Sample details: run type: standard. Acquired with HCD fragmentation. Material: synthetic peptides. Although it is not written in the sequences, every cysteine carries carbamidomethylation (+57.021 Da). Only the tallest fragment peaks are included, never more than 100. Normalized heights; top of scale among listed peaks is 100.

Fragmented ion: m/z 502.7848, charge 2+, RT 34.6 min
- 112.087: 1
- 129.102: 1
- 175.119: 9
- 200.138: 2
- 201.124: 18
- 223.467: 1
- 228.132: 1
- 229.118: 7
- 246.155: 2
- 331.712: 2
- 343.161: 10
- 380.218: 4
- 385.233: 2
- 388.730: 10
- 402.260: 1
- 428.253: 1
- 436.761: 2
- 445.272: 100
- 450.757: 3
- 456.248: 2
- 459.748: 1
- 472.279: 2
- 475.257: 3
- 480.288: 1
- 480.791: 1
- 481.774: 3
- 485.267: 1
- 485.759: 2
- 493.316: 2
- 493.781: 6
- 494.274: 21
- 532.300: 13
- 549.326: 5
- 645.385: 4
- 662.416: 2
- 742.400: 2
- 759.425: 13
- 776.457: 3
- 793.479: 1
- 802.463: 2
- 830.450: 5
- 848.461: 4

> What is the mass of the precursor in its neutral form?
1003.555 Da = 2 × (m/z − 1.00728).

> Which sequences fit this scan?
DINIFRAR - almost certain

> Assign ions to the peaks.
ion	m/z
Imm-R-NH3	112.087
y1+	175.119
IN-CO internal	200.138
a2+	201.124
IN internal	228.132
b2+	229.118
y2+	246.155
y5++	331.712
b3+	343.161
b6++	380.218
y3-NH3+	385.233
y6++	388.730
y3+	402.260
a4+	428.253
y7-NH3++	436.761
y7++	445.272
b4+	456.248
parent-H2O++	493.781
parent-NH3++	494.274
y4-NH3+	532.300
y4+	549.326
y5-NH3+	645.385
y5+	662.416
b6-NH3+	742.400
b6+	759.425
y6+	776.457
a7+	802.463
b7+	830.450